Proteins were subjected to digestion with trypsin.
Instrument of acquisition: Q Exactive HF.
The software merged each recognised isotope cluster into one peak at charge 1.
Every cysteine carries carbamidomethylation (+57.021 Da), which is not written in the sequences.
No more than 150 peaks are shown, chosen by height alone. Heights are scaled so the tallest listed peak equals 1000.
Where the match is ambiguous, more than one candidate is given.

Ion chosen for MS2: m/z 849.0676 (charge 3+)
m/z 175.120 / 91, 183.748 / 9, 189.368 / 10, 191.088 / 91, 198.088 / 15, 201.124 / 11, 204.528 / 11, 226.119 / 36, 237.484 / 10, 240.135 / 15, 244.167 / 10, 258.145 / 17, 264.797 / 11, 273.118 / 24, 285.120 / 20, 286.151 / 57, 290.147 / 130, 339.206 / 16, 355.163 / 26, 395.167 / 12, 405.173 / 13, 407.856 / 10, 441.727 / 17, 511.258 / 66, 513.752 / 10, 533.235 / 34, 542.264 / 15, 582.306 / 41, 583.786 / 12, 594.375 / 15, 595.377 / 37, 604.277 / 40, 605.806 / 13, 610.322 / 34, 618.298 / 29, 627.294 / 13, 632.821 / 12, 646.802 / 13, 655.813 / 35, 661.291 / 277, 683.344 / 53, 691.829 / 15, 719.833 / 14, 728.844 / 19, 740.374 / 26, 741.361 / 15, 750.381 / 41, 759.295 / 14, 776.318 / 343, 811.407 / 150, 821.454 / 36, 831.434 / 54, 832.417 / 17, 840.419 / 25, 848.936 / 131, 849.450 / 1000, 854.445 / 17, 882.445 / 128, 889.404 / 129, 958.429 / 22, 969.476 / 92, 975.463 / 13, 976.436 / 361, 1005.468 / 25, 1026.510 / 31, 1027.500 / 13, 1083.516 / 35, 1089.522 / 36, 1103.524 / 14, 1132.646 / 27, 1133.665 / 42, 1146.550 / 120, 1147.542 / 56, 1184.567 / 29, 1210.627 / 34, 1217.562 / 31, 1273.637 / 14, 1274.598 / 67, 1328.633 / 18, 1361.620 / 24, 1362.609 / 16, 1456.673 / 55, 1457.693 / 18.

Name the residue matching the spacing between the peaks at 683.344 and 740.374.
The gap is 57.030, which matches glycine (G), residue mass 57.021.

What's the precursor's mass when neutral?
Taking the proton mass 1.00728 off the m/z and then multiplying by 3 gives 2544.181 Da.

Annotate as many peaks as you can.
y(1) +R 175.120; y(2) +D 290.147; y(3) +D 405.173; y(5) +GA 533.235; y(6) +A 604.277; y(7) +G 661.291; y(8) +N[+0.9840] 776.318; y(9) +L 889.404; y(10) +S 976.436; y(11) +L 1089.522; y(12) +G 1146.550; y(13) +A 1217.562; y(14) +G 1274.598; y(15) +S 1361.620; b(2) +RE 286.151; b(5) +PGA 511.258; b(6) +A 582.306; b(7) +T 683.344; b(8) +G 740.374; b(9) +A 811.407; b(10) +A 882.445; b(10) 2+ 441.727; b(11) +S 969.476; b(12) +G 1026.510; b(12) 2+ 513.752; b(13) +G 1083.516; b(13) 2+ 542.264; b(14) +T 1184.567; b(16) +SG 1328.633; b(18) +AG 1456.673; b(18) 2+ 728.844; y(2)-NH3 273.118; y(8)-NH3 759.295; y(10)-H2O 958.429; b(14)-H2O 2+ 583.786; b(15)-H2O 2+ 627.294; b(16)-H2O 2+ 655.813; b(17)-NH3 2+ 691.829; b(18)-H2O 2+ 719.833; a(10) 854.445; internal LS 201.124; internal PGA 226.119; internal GLS-H2O 240.135; internal GLS 258.145; internal EPGA 355.163

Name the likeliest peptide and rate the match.
REPGAATGAASGGTSGAGLSLN[+0.9840]GAGADDR - 99%

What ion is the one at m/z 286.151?
The annotation at m/z 286.151 is b(2), which stands for the first 2 residues (RE), charge 1+.

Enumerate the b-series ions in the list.
b2, b5, b6, b7, b8, b9, b10, b11, b12, b13, b14, b16 and b18.

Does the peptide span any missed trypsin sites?
Yes: after R1 (1 in all).